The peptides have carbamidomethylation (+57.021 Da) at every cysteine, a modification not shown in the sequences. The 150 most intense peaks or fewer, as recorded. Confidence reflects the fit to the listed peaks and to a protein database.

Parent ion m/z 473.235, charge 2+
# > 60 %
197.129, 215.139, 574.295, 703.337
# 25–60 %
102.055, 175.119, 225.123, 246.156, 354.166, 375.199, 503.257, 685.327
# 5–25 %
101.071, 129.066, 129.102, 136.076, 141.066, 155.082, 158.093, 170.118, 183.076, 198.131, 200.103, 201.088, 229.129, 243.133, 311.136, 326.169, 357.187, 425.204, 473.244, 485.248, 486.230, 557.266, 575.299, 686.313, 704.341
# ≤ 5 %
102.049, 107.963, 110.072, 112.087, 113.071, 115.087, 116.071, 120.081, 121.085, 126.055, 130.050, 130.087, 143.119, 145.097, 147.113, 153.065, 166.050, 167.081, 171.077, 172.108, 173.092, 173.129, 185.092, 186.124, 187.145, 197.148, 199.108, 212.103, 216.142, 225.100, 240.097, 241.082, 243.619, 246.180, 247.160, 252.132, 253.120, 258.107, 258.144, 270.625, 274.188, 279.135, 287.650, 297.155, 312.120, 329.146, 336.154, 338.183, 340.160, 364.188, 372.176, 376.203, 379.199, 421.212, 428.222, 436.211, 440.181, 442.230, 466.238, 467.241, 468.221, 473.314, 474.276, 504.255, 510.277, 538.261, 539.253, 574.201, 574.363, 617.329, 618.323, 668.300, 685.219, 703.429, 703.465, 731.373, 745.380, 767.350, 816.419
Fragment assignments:
y1 175.119
y2 246.156
y3 375.199
y4 503.257
y4^2 252.132
y5 574.295
y5^2 287.650
y6 703.337
y7 816.419
b2 243.133
b3 372.176
y1-17 158.093
y2-17 229.129
y3-18 357.187
y4-18 485.248
y4-17 486.230
y4-17^2 243.619
y5-17 557.266
y5-17^2 279.135
y6-18 685.327
y6-17 686.313
b2-18 225.123
b3-18 354.166
b4-18 425.204
a1 102.055
a2 215.139
int. AQ-28 172.108
int. EA-28 173.092
int. EA-18 183.076
int. AQ 200.103
int. EA 201.088
int. QE-18 240.097
int. QE 258.107
int. EAQ-18 311.136
int. EAQ 329.146
int. LEAQ 442.230
immonium Q 101.071
immonium R-17 112.087
a2+i 216.142
y2+i 247.160
y3+i 376.203
y5+i 575.299
y6+i 704.341
Candidates, best first:
#1 ELEAQEAR - confident, 99%
Modifications: none; Monoisotopic mass: 944.4563 Da; Matched intensity: 73%; Organism: Homo sapiens; Measured neutral mass: 944.455 Da; Order not shown by the fragments: none

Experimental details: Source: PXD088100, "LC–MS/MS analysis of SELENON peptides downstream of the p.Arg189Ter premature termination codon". The sample derives from Homo sapiens. Conditions of this sample: strain: HEK293; material: cultured cells; genotype: expressing SELENON R189* nonsense variant (FLAG-tagged); treatment: sodium selenite; dose: 1 µM; extract: whole-cell lysate, gel-separated. Protease used: trypsin. Mass spectrometer Q Exactive, fragmentation HCD.